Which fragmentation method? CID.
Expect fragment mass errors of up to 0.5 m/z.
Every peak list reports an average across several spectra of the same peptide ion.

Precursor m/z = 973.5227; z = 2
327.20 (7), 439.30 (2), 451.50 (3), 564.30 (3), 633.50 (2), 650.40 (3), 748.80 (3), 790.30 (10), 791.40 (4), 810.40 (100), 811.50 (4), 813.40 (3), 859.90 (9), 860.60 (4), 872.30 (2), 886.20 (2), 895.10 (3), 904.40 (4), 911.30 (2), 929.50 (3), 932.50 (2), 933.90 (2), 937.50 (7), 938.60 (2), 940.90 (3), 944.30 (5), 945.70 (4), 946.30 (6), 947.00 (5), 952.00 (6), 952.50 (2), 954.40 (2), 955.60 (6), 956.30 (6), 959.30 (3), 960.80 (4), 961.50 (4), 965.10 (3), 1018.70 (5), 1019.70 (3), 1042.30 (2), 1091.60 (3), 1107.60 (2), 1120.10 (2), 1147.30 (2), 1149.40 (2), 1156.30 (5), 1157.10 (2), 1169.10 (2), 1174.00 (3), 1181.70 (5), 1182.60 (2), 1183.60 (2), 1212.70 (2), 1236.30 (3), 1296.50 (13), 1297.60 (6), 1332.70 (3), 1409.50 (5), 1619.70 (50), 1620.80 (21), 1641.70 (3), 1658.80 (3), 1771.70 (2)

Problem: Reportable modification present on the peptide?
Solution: No, there is none to report.

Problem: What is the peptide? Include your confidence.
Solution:
- NLVPLLDYNNPELYLR | 99%

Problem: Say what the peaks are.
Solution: y13++ at 810.40 | y13 at 1619.70 | y13 iso1 at 1620.80 | y10 at 1296.50 | y6 at 790.30 | y14++ at 859.90 | b3 at 327.20 | y10 iso1 at 1297.60 | y11 at 1409.50 | b10 at 1156.30 | y7 at 904.40 | y6 iso1 at 791.40 | b14-NH3 at 1641.70 | b6 at 650.40 | b14 at 1658.80 | y4 at 564.30 | b9 at 1042.30 | b8-NH3 at 911.30 | b15 at 1771.70

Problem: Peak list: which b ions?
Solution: b3, b6, b9, b10, b14 and b15.